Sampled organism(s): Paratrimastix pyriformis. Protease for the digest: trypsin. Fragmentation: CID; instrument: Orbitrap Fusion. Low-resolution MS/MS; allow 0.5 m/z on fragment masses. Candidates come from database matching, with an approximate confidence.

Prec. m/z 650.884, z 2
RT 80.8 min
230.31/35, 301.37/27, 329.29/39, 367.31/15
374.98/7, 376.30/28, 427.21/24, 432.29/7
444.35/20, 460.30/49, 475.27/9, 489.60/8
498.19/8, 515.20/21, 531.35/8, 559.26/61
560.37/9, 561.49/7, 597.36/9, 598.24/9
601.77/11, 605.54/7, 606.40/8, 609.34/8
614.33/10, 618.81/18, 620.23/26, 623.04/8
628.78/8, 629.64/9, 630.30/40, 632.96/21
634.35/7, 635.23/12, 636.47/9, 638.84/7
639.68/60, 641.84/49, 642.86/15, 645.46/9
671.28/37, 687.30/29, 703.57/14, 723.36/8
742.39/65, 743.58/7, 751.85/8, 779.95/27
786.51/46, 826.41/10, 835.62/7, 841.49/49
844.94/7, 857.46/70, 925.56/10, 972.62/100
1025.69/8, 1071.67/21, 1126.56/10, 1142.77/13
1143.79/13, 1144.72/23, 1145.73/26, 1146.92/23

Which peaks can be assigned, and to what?
m/z 444.35: y4
m/z 515.20: y5
m/z 614.33: y6
m/z 671.28: y7
m/z 742.39: y8
m/z 841.49: y9
m/z 972.62: y10
m/z 329.29: b1
m/z 460.30: b2
m/z 559.26: b3
m/z 630.30: b4
m/z 687.30: b5
m/z 786.51: b6
m/z 857.46: b7
m/z 1025.69: b9
m/z 1126.56: b10
m/z 427.21: y4-NH3
m/z 498.19: y5-NH3
m/z 597.36: y6-NH3
m/z 301.37: a1
m/z 432.29: a2
m/z 531.35: a3
m/z 641.84: parent-H2O^2+
m/z 560.37: b3 M+1
m/z 743.58: y8 M+1

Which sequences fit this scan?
{"(tmt)-VMVAGVAPATR": 0.99}

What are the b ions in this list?
b1, b2, b3, b4, b5, b6, b7, b9 and b10.

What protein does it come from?
Hydrogenase (PAPYR_8532, A0ABQ8UAG0), residues 260 to 270 (not unique: other genes encoding it, 1).